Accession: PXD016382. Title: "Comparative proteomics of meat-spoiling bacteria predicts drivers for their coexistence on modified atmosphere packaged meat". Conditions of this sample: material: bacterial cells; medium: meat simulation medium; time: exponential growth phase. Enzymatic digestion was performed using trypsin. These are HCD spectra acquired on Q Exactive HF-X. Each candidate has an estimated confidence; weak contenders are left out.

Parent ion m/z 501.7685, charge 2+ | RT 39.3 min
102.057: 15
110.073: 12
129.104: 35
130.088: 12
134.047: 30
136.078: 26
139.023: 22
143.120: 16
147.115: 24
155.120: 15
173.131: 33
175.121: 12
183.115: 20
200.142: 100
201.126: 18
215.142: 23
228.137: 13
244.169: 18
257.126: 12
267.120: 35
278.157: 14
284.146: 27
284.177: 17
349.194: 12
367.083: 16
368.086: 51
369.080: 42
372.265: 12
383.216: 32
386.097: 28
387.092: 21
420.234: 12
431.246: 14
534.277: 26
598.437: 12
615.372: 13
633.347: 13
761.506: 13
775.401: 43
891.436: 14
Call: NIC[Carbamidomethyl]AIFHK (99%)
Molecular formula: C45H71N13O11S; Calculated mass: 1001.5117 Da; Mass error: +10.7 ppm; Explained intensity: 31%; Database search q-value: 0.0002; Observed mass: 1001.522 Da
Labelled peaks: 200.14 a2; 775.40 y6; 129.10 y1-H2O; 147.12 y1; 284.18 y2; 431.25 y3; 228.14 b2; 615.37 y5; 110.07 Imm-H; 130.09 y1-NH3